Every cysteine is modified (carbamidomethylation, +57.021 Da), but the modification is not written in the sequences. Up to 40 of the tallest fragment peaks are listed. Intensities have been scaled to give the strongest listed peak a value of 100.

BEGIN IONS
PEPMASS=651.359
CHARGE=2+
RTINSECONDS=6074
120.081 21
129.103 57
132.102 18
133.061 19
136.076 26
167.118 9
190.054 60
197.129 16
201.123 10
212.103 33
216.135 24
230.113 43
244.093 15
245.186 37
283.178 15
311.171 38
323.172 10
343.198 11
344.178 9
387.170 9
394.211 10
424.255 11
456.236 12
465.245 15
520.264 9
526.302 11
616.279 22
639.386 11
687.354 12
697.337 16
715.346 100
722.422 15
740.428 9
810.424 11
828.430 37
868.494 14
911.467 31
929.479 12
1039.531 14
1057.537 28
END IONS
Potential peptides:
#1 [Acetyl]-M[Oxidation]SKPNVLTQIL	99%
PTMs: acetylation on the N-terminus and oxidation on M1 | Calculated monoisotopic mass: 1300.7061 Da | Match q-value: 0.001 | Order not shown by the fragments: S2-N5
Assignments: {"715.346": "b6", "190.054": "b1", "230.113": "TQ internal", "311.171": "PNV internal", "245.186": "y2", "828.430": "b7", "212.103": "PN internal", "911.467": "b8-H2O", "1057.537": "b9", "216.135": "SK internal", "616.279": "b5", "132.102": "y1", "697.337": "b6-H2O", "465.245": "b8++", "1039.531": "b9-H2O", "456.236": "b8-H2O++", "687.354": "a6", "929.479": "b8", "343.198": "LTQ internal", "810.424": "b7-H2O", "424.255": "PNVL internal", "387.170": "b3-H2O", "520.264": "b9-H2O++"}

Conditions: Digestion protease: Asp-N. Tandem mass spectra were obtained on Orbitrap Exploris 480 by means of HCD fragmentation.